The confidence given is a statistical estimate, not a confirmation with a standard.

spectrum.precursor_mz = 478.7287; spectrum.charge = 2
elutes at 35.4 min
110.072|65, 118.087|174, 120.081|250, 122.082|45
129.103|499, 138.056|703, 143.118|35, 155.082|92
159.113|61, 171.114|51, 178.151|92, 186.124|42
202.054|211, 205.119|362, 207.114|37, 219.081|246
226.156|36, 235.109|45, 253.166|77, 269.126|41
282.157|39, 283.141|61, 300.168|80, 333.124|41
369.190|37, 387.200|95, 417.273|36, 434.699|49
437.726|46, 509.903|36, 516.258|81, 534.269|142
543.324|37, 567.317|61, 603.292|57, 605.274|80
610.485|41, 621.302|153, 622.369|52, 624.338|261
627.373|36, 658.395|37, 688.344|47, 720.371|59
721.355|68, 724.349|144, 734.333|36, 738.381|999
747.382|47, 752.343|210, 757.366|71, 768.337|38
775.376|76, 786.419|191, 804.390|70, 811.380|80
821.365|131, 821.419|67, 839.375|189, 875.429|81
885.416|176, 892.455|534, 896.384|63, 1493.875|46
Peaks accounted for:
118.087  y1
205.119  y2
567.317  y5
624.338  y6
738.381  y7
885.416  y8
219.081  b2
333.124  b3
605.274  b6
752.343  b7
839.375  b8
720.371  y7-H2O
721.355  y7-NH3
821.419  y8-CH4SO
434.699  y8-NH3 2+
155.082  b2-CH4SO
269.126  b3-CH4SO
688.344  b7-CH4SO
734.333  b7-H2O
775.376  b8-CH4SO
821.365  b8-H2O
724.349  a7
811.380  a8
186.124  int(GK)
207.114  int(SF-CO)
235.109  int(SF)
300.168  int(NGK)
387.200  int(NGKS)
120.081  imm F
Peptide call: AM(ox)NGKSFSV, high
Formula: C40H65N11O14S | Share of listed intensity explained: 52% | Cleavages seen: 7 of 8 | Species: Homo sapiens

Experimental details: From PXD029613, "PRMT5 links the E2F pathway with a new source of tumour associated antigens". Species: Homo sapiens. Recorded for this sample: strain: HCT116; material: colon cancer cells. No protease step here; the peptides were measured undigested. Measured on Orbitrap Fusion Lumos.